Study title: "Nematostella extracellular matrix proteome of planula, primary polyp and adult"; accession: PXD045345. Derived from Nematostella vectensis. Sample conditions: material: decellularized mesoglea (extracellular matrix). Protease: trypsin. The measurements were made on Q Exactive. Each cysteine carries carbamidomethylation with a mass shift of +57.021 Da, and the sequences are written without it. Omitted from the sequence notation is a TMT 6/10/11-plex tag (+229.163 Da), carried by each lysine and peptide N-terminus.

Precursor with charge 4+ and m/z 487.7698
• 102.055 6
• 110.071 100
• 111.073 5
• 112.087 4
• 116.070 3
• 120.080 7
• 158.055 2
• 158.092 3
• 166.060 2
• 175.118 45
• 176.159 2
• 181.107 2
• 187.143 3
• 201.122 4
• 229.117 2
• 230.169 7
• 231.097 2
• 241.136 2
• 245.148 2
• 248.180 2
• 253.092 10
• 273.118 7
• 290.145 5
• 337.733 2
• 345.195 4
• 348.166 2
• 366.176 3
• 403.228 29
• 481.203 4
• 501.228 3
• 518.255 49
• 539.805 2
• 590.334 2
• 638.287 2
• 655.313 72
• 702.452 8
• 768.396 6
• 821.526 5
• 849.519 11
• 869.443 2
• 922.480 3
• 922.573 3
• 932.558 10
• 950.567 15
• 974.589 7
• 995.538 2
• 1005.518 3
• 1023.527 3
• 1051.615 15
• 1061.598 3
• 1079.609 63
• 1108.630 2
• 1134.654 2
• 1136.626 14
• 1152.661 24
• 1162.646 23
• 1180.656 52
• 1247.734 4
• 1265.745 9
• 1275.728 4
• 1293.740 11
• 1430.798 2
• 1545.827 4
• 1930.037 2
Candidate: DKFTETIHDIDR 99%
Theoretical neutral mass: 1947.0467 Da
Backbone bonds with an ion: 11 of 11
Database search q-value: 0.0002
Fragment assignments: y1 +R at 175.118, y2 +D at 290.145, y3 +I at 403.228, y4 +D at 518.255, y5 +H at 655.313, y6 +I at 768.396, y7 +T at 869.443, b1 +D at 345.195, b2 +K at 702.452, b3 +F at 849.519, b4 +T at 950.567, b5 +E at 1079.609, b6 +T at 1180.656, b7 +I at 1293.740, b8 +H at 1430.798, b9 +D at 1545.827, y1-NH3 at 158.092, y2-NH3 at 273.118, y4-NH3 at 501.228, y5-NH3 at 638.287, b4-H2O at 932.558, b5-H2O at 1061.598, b6-H2O at 1162.646, b7-H2O at 1275.728, a3 at 821.526, a4 at 922.573, a5 at 1051.615, a6 at 1152.661, a7 at 1265.745, internal DI-CO at 201.122, internal DI at 229.117, internal TE at 231.097, internal HD at 253.092, internal IHD at 366.176, internal HDID at 481.203, imm E at 102.055, imm H at 110.071, imm R-NH3 at 112.087, imm F at 120.080, tag ion at 230.169, imm H 13C at 111.073